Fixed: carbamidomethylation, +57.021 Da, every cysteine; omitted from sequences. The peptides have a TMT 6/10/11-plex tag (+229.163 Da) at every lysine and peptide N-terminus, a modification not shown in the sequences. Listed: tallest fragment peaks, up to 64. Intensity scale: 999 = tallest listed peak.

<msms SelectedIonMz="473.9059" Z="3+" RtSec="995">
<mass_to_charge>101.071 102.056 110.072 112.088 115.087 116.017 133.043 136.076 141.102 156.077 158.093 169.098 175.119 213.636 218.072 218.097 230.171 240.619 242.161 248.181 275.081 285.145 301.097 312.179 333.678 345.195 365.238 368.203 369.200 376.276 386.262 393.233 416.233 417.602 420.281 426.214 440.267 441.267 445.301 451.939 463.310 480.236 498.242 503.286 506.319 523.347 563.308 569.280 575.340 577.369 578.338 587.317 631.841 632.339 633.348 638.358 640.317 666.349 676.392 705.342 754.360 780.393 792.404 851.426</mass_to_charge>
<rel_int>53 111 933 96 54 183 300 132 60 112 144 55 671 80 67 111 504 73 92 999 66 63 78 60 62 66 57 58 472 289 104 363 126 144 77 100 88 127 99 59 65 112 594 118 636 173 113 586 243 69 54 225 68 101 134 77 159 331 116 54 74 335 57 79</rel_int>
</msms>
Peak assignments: 175.119 [y1 +R] | 312.179 [y2 +H] | 369.200 [y3 +G] | 498.242 [y4 +E] | 569.280 [y5 +A] | 285.145 [y5++] | 640.317 [y6 +A] | 754.360 [y7 +N] | 393.233 [b1 +Y] | 506.319 [b2 +L] | 666.349 [b3 +C] | 780.393 [b4 +N] | 851.426 [b5 +A] | 158.093 [y1-NH3] | 480.236 [y4-H2O] | 240.619 [y4-H2O++] | 365.238 [a1] | 638.358 [a3] | 275.081 [int. CN] | 102.056 [immonium E] | 110.072 [immonium H] | 112.088 [immonium R-NH3] | 133.043 [immonium C(cam)] | 136.076 [immonium Y] | 230.171 [cleaved tag]
Proposed sequence: YLCNAAEGHR - 0.99
Backbone bonds with an ion: 9 of 9
Neutral mass: 1418.696 Da
Stretches of unproven order: none

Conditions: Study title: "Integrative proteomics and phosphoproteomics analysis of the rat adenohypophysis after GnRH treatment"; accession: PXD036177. Source species: Rattus norvegicus. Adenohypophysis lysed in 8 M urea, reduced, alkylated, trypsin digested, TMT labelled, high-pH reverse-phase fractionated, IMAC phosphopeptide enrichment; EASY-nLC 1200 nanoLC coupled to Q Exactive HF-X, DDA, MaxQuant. Recorded for this sample: material: adenohypophysis; multiplexed conditions: negative control and GnRH (gonadorelin) treated. The proteins underwent trypsin digestion. Fragmentation used: HCD.